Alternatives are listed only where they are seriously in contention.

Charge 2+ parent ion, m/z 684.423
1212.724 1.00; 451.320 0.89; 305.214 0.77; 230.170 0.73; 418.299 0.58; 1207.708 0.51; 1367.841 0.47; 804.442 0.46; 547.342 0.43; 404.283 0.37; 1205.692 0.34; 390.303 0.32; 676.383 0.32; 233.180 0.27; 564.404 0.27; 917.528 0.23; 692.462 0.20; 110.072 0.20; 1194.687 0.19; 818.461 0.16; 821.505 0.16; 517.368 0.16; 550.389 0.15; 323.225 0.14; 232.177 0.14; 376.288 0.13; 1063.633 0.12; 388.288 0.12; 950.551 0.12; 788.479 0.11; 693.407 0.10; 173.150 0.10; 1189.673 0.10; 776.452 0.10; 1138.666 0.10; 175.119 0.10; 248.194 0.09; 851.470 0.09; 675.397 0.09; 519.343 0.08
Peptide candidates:
* (+304.21)-LEEAGIK(+304.21): strong, 95%
Modifications: a TMTpro tag on the N-terminus and a TMTpro tag on K7
Share of listed intensity explained: 49%
Cleavages seen: 5 of 6
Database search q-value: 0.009
Protein match: Terminal nucleotidyltransferase 5C (TENT5C, Q5VWP2)
Residues: 59-65
Organism: Homo sapiens
Interpreted peaks: 451.320 is y1 +K(+304.21), 564.404 is y2 +I, 692.462 is y4 +AG, 821.505 is y5 +E, 950.551 is y6 +E, 418.299 is b1 +(+304.21)-L, 547.342 is b2 +E, 676.383 is b3 +E, 804.442 is b5 +AG, 917.528 is b6 +I, 390.303 is a1, 519.343 is a2, 776.452 is a5, 1367.841 is parent, 305.214 is whole tag

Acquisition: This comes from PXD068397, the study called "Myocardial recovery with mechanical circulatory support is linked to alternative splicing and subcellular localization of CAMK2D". The material is from Homo sapiens. The enzyme used for digestion was trypsin. For these measurements the instrument was Q Exactive HF-X. Fragment m/z values are singly charged equivalents where a charge could be assigned, and as recorded otherwise.